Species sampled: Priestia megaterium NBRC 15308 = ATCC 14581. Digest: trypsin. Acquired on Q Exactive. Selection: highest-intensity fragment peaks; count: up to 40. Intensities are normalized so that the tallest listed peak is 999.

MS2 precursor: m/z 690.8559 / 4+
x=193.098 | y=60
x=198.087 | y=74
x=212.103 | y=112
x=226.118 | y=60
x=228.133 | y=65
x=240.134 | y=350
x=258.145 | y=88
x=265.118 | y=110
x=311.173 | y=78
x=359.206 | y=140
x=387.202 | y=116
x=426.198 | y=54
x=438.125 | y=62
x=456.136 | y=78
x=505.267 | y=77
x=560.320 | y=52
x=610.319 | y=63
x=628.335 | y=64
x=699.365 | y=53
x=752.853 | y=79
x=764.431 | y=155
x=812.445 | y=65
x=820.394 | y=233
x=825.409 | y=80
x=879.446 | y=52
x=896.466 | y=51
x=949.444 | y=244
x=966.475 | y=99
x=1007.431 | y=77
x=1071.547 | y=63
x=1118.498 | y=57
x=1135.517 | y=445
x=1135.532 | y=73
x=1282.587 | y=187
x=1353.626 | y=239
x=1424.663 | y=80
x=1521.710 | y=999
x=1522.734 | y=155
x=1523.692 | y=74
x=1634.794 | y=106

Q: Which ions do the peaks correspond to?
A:
y4: 560.320
y6: 820.394
y7: 949.444
y8: 1135.517
y9: 1282.587
y10: 1353.626
y11: 1424.663
y12: 1521.710
y13: 1634.794
b6: 628.335
b7: 699.365
b8: 812.445
y2-NH3: 258.145
y8-NH3: 1118.498
y12-NH3++: 752.853
y16-NH3++: 966.475
b6-H2O: 610.319
b10-H2O++: 505.267
int. LN: 228.133
int. PAA: 240.134
int. PAAF: 387.202

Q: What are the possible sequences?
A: IAEDKAALNTVIPAAFWEEMREQK
Estimated confidence: 99%

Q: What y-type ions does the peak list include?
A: y4, y6, y7, y8, y9, y10, y11, y12 and y13.

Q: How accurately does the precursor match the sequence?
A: The deviation from the calculated m/z of 690.8561 is -0.3 ppm.

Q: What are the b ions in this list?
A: b6, b7 and b8.

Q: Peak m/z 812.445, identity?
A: m/z 812.445 is due to b8, that is, the first 8 residues (IAEDKAAL), charge 1+.